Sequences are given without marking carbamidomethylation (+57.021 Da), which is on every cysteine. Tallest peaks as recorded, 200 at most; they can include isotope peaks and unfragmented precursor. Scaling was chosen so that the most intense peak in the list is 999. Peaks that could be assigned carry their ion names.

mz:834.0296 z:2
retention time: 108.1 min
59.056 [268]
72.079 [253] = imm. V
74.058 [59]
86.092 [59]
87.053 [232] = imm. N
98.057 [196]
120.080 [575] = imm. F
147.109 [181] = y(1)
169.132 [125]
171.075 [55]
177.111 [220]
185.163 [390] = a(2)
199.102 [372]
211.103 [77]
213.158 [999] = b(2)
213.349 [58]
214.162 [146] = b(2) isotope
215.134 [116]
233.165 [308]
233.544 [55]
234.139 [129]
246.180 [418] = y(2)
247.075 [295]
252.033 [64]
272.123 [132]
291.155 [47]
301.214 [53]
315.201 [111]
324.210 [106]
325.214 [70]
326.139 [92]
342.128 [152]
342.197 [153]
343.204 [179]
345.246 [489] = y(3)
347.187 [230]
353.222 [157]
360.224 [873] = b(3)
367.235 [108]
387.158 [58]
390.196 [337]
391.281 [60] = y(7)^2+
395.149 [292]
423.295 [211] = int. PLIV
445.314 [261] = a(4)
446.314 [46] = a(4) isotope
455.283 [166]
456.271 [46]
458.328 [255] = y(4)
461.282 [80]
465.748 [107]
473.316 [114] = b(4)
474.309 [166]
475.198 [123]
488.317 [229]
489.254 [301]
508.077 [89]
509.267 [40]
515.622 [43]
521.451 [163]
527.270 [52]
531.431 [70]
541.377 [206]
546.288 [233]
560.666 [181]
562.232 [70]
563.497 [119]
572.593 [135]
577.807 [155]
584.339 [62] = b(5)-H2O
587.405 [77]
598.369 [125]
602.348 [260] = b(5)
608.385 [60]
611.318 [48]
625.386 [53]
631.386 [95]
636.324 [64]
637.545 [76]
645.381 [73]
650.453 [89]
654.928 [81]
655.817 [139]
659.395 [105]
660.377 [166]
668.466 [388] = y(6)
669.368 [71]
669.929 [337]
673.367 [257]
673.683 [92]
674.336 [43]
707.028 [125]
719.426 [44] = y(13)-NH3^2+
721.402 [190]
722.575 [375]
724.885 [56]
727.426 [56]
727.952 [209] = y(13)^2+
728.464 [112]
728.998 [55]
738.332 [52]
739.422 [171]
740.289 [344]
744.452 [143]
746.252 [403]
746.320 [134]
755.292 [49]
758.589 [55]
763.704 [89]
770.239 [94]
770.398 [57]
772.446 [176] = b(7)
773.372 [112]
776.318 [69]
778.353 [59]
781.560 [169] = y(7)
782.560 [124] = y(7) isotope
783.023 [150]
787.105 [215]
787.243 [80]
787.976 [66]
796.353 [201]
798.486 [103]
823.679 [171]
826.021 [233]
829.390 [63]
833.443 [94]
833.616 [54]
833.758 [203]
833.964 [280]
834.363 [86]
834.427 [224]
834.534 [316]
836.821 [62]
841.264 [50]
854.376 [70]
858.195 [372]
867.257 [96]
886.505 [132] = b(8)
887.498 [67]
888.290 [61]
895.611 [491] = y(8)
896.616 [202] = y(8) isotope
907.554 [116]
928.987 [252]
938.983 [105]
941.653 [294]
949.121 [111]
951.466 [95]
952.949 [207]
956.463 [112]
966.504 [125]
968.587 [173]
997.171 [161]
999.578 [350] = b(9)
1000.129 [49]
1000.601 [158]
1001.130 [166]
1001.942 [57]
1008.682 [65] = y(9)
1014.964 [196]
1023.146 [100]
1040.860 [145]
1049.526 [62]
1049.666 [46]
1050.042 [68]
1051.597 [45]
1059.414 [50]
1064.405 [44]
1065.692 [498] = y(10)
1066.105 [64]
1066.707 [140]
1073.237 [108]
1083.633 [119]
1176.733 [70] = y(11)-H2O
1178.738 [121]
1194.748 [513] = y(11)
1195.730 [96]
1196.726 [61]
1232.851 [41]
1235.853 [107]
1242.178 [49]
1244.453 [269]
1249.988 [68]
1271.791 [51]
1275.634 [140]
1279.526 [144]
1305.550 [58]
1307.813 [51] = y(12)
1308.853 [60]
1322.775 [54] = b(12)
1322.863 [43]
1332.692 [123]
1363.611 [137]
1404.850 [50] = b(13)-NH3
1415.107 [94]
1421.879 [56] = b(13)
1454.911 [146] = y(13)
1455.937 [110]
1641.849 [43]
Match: VIFIEGINIPLIVVK (0.99)
Precursor error: +0.8 ppm
Share of listed intensity explained: 32%
Cleavages seen: 12 of 14
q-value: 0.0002
Protein: arginine--tRNA ligase (L484_006988, W9S6J0)
Position in protein: 301-315
Residues whose order the peaks leave open: V1-I2, P10-L11

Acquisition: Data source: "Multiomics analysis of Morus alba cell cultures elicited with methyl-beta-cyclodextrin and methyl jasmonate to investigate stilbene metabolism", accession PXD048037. The sample under study is from Morus alba. The sample: material: suspension culture cells; extract: total protein, phenol extraction, tryptic digest; time: 24 h. The digesting enzyme was trypsin. Fragmentation by CID; spectra measured on 6550 iFunnel Q-TOF LC/MS.